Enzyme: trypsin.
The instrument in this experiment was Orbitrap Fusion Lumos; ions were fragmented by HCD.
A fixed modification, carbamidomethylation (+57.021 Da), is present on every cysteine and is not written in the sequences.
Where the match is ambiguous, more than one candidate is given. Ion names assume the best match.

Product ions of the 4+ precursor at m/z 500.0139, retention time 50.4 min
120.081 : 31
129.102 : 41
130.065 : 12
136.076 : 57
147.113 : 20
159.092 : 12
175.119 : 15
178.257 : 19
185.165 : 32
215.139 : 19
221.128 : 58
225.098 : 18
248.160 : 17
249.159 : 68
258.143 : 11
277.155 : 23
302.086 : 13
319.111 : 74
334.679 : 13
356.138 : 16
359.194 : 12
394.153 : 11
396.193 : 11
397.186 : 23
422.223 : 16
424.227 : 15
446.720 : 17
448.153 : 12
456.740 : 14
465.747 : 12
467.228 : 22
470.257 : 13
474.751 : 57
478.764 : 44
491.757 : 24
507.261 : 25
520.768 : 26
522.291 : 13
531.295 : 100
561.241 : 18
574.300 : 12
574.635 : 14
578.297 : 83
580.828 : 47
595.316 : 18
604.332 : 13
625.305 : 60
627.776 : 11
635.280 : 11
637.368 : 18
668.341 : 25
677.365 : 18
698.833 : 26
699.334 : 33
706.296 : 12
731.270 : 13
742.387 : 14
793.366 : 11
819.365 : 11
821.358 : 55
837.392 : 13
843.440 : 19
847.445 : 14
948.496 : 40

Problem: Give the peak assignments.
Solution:
120.081 → F immonium
136.076 → Y immonium
175.119 → y1
422.223 → y6^2
467.228 → y3
470.257 → y7-NH3^2
478.764 → y7^2
578.297 → b5
595.316 → y4
742.387 → y5
843.440 → y6
847.445 → b14^2

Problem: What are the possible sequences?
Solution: NLNHVSYGRLTFKYER
Confidence: 0.99
Close rivals: none close

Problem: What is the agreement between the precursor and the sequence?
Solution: Calculation gives m/z 500.0142, hence an error of -0.7 ppm.

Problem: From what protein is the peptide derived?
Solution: Glutamate dehydrogenase 1, mitochondrial (Glud1, P26443), residues 445 to 460.

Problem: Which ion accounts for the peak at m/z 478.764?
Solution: m/z 478.764 is y7^2: the last 7 residues (LTFKYER), charge 2+.

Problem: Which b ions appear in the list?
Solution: b5 and b14.